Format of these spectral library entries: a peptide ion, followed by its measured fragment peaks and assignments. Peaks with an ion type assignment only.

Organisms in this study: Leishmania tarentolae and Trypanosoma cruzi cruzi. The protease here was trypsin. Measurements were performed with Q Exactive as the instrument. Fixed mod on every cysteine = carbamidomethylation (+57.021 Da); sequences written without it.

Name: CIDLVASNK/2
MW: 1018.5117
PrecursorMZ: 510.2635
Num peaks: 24
72.081 3 immonium V
84.081 4 immonium K-NH3
86.097 10 immonium L/I
129.102 15 y1-H2O
133.043 19 a1
147.113 4 y1
201.122 3 int(ID-CO)
229.118 8 int(ID)
244.130 3 y2-NH3
246.126 100 a2
261.154 12 y2
274.122 11 b2
328.185 9 int(DLV)
331.162 2 y3-NH3
348.188 13 y3
389.148 16 b3
399.222 3 int(DLVA)
401.214 3 y4-H2O
419.224 22 y4
518.294 14 y5
631.375 8 y6
728.395 3 y7-H2O
746.406 36 y7
859.488 4 y8
Match confidence: 99%

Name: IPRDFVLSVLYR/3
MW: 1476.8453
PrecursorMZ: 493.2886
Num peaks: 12
136.075 100 immonium Y
175.119 33 y1
233.128 26 b4-NH3^2+
338.180 16 y2
451.265 31 y3
615.322 13 int(PRDFV)
629.339 16 b5
637.368 74 y5
682.888 31 y11^2+
700.409 24 a6
728.404 54 b6
750.446 34 y6
Match confidence: 98%

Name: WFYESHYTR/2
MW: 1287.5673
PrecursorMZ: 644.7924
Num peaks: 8
159.092 38 immonium W
306.160 64 a2
334.155 13 b2
636.274 50 prec-NH3^2+
663.317 28 y5
792.360 36 y6
955.423 100 y7
1102.482 23 y8
Match confidence: 99%